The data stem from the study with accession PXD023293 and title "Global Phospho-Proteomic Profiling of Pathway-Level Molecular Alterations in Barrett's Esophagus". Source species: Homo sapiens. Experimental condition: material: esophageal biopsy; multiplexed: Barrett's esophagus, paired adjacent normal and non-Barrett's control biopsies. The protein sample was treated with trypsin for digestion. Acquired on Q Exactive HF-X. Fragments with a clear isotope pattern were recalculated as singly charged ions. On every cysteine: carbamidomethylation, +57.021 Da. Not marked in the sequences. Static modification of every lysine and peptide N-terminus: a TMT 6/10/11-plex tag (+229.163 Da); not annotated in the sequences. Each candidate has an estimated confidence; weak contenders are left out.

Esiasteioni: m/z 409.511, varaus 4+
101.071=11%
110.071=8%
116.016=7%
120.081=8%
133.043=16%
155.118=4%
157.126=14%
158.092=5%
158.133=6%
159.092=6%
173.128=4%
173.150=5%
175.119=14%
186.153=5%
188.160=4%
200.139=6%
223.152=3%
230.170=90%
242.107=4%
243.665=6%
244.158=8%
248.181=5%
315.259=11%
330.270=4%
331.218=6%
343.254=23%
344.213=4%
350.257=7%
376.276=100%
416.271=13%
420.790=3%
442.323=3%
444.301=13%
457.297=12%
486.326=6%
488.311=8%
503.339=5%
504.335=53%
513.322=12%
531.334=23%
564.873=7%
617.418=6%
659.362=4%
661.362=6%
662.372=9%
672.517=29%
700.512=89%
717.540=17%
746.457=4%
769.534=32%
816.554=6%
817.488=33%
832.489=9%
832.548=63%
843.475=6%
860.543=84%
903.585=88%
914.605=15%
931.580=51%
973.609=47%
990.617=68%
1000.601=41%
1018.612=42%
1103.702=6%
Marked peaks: 376.28: y1 +K | 504.34: y2 +Q | 617.42: y3 +L | 343.25: b1 +L | 700.51: b2 +K | 860.54: b3 +C | 931.58: b4 +A | 1018.61: b5 +S | 486.33: y2-H2O | 244.16: y2-NH3^2+ | 344.21: y4-NH3^2+ | 1000.60: b5-H2O | 315.26: a1 | 672.52: a2 | 832.55: a3 | 903.59: a4 | 990.62: a5 | 101.07: imm. Q | 133.04: imm. C(cam) | 230.17: intact tag
Shortlist: {"LKCASLQK": 0.99}
Mods: only the fixed ones; Calculated monoisotopic mass: 1634.0158 Da; Intensity explained: 67%; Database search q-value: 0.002; Taxon: Homo sapiens; Neutral mass: 1634.015 Da; Residues the ladder does not order: none